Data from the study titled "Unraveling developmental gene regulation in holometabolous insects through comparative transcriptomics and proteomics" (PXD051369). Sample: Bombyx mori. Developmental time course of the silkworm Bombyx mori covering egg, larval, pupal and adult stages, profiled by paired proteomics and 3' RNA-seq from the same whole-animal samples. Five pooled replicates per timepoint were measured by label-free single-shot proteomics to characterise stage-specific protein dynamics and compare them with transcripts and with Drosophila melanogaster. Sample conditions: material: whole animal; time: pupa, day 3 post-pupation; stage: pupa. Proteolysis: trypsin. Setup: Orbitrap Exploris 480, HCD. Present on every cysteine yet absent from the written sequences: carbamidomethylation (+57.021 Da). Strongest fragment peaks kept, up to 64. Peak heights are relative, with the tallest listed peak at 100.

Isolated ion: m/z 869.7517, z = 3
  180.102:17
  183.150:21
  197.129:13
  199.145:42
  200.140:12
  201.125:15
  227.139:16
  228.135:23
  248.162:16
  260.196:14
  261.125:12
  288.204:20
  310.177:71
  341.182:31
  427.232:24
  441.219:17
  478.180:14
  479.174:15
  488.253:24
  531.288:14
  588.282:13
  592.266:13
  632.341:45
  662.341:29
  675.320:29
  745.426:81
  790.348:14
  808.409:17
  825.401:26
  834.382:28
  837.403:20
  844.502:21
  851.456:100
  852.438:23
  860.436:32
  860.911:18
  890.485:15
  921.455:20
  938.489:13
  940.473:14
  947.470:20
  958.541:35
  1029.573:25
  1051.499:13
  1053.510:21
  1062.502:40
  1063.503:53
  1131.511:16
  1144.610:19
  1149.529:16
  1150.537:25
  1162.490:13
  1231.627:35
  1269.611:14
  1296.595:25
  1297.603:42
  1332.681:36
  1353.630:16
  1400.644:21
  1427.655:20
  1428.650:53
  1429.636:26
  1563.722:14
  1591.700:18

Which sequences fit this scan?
{"LNDDMVCSVAGITSDANVLTNELR": "99%"}

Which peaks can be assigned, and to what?
745.426 (y6); 632.341 (y5); 1332.681 (y12); 958.541 (y8); 1231.627 (y11); 1029.573 (y9); 228.135 (b2); 844.502 (y7); 288.204 (y2); 1144.610 (y10); 531.288 (y4); 478.180 (MVCS internal); 1162.490 (b11); 200.140 (a2)

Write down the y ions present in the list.
y2, y4, y5, y6, y7, y8, y9, y10, y11 and y12.

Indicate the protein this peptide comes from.
Proteasome subunit alpha type (A0A8R2M533), residues 68 to 91.

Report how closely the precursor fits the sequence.
Theory gives m/z 869.7511; the error is then +0.6 ppm.

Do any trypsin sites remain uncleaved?
None present.